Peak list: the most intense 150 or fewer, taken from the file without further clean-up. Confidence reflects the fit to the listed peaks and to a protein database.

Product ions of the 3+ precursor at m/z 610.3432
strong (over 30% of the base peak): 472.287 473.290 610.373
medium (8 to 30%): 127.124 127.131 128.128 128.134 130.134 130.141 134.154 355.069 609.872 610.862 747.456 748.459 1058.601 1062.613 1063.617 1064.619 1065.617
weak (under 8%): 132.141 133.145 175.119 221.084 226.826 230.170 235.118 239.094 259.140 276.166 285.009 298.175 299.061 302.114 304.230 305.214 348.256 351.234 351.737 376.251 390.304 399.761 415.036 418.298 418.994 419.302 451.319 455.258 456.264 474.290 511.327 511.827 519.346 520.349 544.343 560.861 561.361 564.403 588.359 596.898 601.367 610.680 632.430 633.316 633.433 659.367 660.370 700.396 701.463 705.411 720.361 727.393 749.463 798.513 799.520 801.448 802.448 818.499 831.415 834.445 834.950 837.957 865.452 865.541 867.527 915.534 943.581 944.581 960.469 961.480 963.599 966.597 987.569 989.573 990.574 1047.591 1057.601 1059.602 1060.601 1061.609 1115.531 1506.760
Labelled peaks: 127.124 is tag reporter, 127.131 is tag reporter, 128.128 is tag reporter, 128.134 is tag reporter, 130.134 is tag reporter, 130.141 is tag reporter, 132.141 is tag reporter, 133.145 is tag reporter, 134.154 is tag reporter, 305.214 is whole tag, 348.256 is a1, 351.234 is y3²⁺, 351.737 is y3²⁺ 13C, 376.251 is b1, 399.761 is y4²⁺, 451.319 is y1, 544.343 is b3, 564.403 is y2, 633.316 is b9²⁺, 659.367 is b4, 660.370 is b4 13C, 701.463 is y3, 727.393 is y10²⁺, 798.513 is y4, 799.520 is y4 13C, 960.469 is b6, 961.480 is b6 13C
Proposed sequence: [+304.2071]-APADWDAPHIK[+304.2071]
Estimated probability: 90%
Modified residues: a TMTpro tag on the N-terminus and a TMTpro tag on K11; Molecular formula: C72[13C]14H131N17[15N]4O22; Mass error: -2.8 ppm; Share of listed intensity explained: 22%; Taxon: Bdellovibrio bacteriovorus; Neutral mass: 1828.008 Da

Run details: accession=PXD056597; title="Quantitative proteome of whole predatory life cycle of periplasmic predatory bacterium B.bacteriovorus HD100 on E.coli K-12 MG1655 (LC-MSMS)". The sample was taken from Bdellovibrio bacteriovorus HD100. The sample: strain: HD100 and K-12 MG1655; material: cell pellet; genotype: wild type; medium: Ca/HEPES buffer. Digestion enzyme: trypsin. Spectra were acquired on Orbitrap Fusion Lumos.